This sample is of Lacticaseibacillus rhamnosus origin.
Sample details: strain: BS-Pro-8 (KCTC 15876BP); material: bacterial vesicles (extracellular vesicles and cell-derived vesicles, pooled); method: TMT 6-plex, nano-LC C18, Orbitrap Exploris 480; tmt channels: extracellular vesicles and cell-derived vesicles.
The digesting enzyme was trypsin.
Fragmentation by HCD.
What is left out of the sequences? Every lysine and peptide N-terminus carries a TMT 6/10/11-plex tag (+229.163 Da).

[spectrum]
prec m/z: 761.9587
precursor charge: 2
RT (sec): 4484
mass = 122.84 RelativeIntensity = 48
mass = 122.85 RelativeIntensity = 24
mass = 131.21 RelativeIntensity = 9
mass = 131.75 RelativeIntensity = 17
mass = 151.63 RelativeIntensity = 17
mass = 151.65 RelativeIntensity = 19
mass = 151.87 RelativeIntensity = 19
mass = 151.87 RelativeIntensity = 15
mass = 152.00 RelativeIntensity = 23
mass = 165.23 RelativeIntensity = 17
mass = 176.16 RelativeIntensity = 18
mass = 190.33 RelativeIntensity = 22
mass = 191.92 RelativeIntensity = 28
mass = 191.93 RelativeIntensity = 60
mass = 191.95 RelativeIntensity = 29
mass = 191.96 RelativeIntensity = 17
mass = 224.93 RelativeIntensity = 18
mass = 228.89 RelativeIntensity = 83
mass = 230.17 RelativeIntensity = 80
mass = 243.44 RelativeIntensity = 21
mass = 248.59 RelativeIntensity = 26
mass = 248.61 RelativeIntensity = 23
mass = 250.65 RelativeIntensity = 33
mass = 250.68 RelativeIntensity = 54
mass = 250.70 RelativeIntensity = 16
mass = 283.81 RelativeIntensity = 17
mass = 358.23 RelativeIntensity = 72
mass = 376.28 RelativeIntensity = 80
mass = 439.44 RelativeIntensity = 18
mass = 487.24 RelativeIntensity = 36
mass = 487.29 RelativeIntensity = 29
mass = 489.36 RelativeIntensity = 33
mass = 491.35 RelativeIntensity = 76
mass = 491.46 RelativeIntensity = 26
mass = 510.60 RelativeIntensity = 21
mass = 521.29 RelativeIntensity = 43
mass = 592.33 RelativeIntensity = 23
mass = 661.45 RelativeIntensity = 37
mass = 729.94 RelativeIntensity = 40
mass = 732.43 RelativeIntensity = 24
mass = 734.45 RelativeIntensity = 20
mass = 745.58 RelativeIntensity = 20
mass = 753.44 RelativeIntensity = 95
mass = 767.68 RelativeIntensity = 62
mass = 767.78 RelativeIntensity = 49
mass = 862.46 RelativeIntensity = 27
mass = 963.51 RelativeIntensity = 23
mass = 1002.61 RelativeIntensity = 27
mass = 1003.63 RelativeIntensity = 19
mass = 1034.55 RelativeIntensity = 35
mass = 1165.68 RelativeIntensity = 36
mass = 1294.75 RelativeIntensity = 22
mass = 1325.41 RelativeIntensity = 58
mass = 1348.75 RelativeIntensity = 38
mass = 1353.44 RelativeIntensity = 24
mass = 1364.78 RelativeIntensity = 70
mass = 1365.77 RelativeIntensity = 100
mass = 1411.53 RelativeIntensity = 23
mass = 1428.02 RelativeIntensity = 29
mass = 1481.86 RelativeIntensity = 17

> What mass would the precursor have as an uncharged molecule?
Using (m/z − 1.00728) × 2, the mass is 1521.903 Da.

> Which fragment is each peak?
376.28 (y_1); 489.36 (y_2); 661.45 (y_4); 1002.61 (y_8); 1165.68 (y_9); 358.23 (b_1); 521.29 (b_2); 592.33 (b_3); 862.46 (b_6); 963.51 (b_7); 1034.55 (b_8); 753.44 (p-NH3^2); 230.17 (cleaved tag)

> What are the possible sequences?
QYANGVTAIK
Conf.: 0.99

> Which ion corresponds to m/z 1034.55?
The ion observed at m/z 1034.55 is b_8. It represents the first 8 residues (QYANGVTA), charge 1+.

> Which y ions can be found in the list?
y1, y2, y4, y8 and y9.

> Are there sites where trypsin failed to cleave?
No missed cleavages.